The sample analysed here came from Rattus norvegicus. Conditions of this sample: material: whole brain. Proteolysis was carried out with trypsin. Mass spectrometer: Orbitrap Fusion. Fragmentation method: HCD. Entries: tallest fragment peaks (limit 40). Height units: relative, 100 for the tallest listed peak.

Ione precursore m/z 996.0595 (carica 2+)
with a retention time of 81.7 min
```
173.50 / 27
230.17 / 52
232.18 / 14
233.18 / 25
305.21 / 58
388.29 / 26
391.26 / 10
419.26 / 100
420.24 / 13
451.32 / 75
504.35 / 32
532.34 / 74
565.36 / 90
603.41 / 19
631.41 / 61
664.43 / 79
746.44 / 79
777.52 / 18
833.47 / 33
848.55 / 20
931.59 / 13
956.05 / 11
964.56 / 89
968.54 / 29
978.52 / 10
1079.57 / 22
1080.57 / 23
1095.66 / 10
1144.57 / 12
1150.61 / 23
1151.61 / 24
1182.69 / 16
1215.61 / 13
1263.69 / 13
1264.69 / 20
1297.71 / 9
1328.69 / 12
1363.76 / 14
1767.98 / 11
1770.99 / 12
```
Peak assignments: y1 451.32 | y2 565.36 | y3 664.43 | y4 777.52 | y5 848.55 | b1 419.26 | b2 532.34 | b3 631.41 | b4 746.44 | b5 833.47 | y6-CH4SO 931.59 | b6-H2O 978.52 | b7-CH4SO 1079.57 | b8-CH4SO 1150.61 | b9-CH4SO 1263.69 | a1 391.26 | a2 504.35 | a3 603.41 | cleaved tag 305.21 | b7-CH4SO isotope 1080.57 | b8-CH4SO isotope 1151.61 | b9-CH4SO isotope 1264.69
Ranking:
1) [TMTpro]-NLVDSYM[Oxidation]AIVNK[TMTpro] [high, 99%]
PTMs: a TMTpro tag on the N-terminus, oxidation on M7 and a TMTpro tag on K12
Elemental formula: C76[13C]14H149N17[15N]4O26S
Calculated monoisotopic mass: 1990.1054 Da
Bonds covered: 10 of 11
Neutral mass: 1990.104 Da